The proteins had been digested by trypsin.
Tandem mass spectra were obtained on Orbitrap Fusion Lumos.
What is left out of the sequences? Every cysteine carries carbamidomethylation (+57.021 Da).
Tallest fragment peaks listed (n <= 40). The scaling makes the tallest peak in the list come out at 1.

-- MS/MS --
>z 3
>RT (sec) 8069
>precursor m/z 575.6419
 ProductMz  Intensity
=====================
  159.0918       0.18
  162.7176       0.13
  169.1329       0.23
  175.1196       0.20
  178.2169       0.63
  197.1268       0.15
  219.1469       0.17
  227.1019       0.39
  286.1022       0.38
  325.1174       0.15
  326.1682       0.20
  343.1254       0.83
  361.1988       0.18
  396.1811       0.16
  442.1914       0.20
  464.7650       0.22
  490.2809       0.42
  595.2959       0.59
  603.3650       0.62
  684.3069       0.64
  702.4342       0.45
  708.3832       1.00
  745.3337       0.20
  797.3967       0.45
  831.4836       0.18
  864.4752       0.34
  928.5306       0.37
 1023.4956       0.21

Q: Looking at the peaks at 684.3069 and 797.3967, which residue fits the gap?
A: The distance between the peaks is 113.0898, which fits the residue mass of leucine or isoleucine (L/I), 113.0841.

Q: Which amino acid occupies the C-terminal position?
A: Arginine (R)

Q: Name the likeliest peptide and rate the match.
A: WRDPELPEVLAMLR
Assignment confidence: 0.99

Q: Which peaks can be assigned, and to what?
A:
- 175.1196: y1
- 490.2809: y4
- 603.3650: y5
- 702.4342: y6
- 831.4836: y7
- 928.5306: y8
- 464.7650: y8(2+)
- 684.3069: b5
- 797.3967: b6
- 1023.4956: b8
- 227.1019: int(PE)
- 159.0918: immonium W

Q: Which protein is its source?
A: Splicing regulator ARVCF (ARVCF, O00192), residues 355 to 368.

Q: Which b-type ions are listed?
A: b5, b6 and b8.